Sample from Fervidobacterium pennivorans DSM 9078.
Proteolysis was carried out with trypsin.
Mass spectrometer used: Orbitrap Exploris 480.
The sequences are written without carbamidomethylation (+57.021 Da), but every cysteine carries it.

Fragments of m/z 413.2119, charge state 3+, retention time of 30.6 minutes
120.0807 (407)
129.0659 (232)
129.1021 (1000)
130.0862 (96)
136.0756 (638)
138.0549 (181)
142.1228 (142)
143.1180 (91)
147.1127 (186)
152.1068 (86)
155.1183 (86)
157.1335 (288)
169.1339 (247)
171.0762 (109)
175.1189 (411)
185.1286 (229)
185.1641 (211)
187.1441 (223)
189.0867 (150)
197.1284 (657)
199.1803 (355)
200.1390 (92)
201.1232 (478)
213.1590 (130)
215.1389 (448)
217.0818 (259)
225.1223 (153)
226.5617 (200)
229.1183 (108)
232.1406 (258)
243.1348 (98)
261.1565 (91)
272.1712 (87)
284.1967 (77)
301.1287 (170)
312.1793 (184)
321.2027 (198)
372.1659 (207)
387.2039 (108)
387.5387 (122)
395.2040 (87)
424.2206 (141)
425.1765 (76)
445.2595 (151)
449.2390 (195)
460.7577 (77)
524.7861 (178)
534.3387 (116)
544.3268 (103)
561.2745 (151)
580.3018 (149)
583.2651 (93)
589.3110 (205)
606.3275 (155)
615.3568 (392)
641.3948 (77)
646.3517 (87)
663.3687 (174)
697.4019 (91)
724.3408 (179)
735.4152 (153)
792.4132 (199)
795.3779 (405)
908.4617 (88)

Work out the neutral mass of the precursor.
1236.614 Da, where the mass equals 3 times (m/z − 1.00728).

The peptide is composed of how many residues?
Its length is 10 residues.

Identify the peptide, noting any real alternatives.
LTDIAYHYNK - confident

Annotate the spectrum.
129.1021 y1-H2O | 130.0862 y1-NH3 | 136.0756 imm Y | 147.1127 y1 | 187.1441 a2 | 197.1284 b2-H2O | 215.1389 b2 | 261.1565 y2 | 372.1659 int(AYH) | 424.2206 y3 | 561.2745 y4 | 724.3408 y5 | 795.3779 y6 | 908.4617 y7

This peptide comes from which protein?
Arginine--tRNA ligase (argS, H9UA12), residues 304 to 313.

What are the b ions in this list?
b2.

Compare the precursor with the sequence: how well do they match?
The theoretical m/z is 413.2119, which gives an error of 0.0 ppm.

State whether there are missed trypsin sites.
No missed cleavages.